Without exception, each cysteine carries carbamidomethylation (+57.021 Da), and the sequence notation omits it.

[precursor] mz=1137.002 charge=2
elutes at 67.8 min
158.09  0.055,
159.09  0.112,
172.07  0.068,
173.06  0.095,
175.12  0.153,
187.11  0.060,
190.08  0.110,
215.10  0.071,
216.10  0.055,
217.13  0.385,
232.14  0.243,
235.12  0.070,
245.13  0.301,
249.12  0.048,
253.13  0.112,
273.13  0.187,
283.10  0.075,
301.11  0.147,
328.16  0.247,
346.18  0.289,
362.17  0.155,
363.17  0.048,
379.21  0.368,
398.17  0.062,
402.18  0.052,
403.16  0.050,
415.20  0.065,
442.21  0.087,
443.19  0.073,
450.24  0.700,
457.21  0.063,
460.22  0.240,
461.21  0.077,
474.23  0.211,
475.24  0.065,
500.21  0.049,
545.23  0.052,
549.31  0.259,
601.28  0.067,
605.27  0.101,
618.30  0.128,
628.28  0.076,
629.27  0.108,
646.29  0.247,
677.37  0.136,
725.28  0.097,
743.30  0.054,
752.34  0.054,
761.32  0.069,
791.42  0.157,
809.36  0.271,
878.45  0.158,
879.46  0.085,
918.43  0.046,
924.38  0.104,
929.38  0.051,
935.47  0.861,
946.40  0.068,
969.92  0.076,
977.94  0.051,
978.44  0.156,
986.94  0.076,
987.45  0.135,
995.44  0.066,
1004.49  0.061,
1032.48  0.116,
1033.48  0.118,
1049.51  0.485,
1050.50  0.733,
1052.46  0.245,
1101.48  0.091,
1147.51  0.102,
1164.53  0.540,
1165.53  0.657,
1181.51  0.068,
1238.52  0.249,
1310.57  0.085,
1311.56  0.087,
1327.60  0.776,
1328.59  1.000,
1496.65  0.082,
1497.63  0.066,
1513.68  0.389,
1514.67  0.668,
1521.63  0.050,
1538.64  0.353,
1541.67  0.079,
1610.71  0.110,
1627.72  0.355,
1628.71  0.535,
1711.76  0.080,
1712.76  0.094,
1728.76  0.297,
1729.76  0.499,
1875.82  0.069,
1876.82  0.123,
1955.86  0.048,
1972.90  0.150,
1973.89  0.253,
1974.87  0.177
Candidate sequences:
1. DGQPFTNWYDNGSNQVAFGR (confidence 99%)
PTMs: none; Elemental formula: C100H137N29O33; Calculated mass: 2271.9934 Da; Share of listed intensity explained: 71%; Bond coverage: 18 of 19; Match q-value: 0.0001; Observed mass: 2271.989 Da; Termini: one end was not made by the enzyme
Matched peaks:
  175.12 y1
  232.14 y2
  379.21 y3
  450.24 y4
  549.31 y5
  677.37 y6
  791.42 y7
  878.45 y8
  935.47 y9
  1049.51 y10
  1164.53 y11
  1327.60 y12
  1513.68 y13
  1627.72 y14
  1728.76 y15
  1875.82 y16
  1972.90 y17
  986.94 y17²⁺
  173.06 b2
  301.11 b3
  398.17 b4
  545.23 b5
  946.40 b8
  158.09 y1-NH3
  918.43 y9-NH3
  1032.48 y10-NH3
  1147.51 y11-NH3
  1310.57 y12-NH3
  1496.65 y13-NH3
  1610.71 y14-NH3
  1955.86 y17-NH3
  977.94 y17-H2O²⁺
  978.44 y17-NH3²⁺
  283.10 b3-H2O
  743.30 b7-NH3
  929.38 b8-NH3
  172.07 internal NG
  216.10 internal TN
  217.13 internal PF-CO
  245.13 internal PF
  249.12 internal FT
  328.16 internal PFT-H2O
  346.18 internal PFT
  363.17 internal FTN
  402.18 internal TNW
  460.22 internal PFTN
  474.23 internal QPFT
  646.29 internal PFTNW
  809.36 internal PFTNWY
  159.09 imm(W)
  987.45 y17²⁺ M+1
  1033.48 y10-NH3 M+1
  1311.56 y12-NH3 M+1
  1328.59 y12 M+1
  1514.67 y13 M+1
  1628.71 y14 M+1
  1729.76 y15 M+1
  1876.82 y16 M+1

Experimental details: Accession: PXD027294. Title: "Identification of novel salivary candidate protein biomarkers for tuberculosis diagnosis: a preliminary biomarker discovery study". Origin (species): Homo sapiens. Conditions of this sample: material: saliva. Proteins were proteolysed with trypsin. Precursors were fragmented using HCD; instrument: Q Exactive.